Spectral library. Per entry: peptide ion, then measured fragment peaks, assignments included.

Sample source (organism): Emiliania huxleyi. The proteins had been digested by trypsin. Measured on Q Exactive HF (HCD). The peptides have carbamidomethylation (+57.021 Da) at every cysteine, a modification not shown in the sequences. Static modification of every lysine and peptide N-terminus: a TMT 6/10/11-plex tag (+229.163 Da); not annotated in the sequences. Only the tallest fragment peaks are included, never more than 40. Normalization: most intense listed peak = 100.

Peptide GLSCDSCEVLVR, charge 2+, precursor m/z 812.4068
112.087 5 immonium R-NH3
116.071 7
133.043 6 immonium C(cam)
142.098 21
158.093 24 y1-NH3
175.119 100 y1
185.165 17 internal-VL-CO
186.153 14
188.160 16
199.072 14
213.160 10 internal-VL
230.170 83 whole tag
257.161 16 y2-NH3
259.197 21 a1
274.187 6 y2
287.192 71 b1
290.081 12 internal-CE
372.281 36 a2
377.113 12 internal-SCE
387.272 12 y3
400.276 48 b2
459.313 6 a3
486.341 39 y4
487.308 26 b3
556.330 7
619.343 10 a4
647.338 12 b4
690.381 5
762.366 44 b5
831.389 6 b6-H2O
849.398 22 b6
862.445 49 y7
918.418 14
981.434 5 a7
1009.428 11 b7
1138.471 24 b8
1237.538 6 b9
1414.009 26
1414.103 5
1468.679 6
Probability: 0.99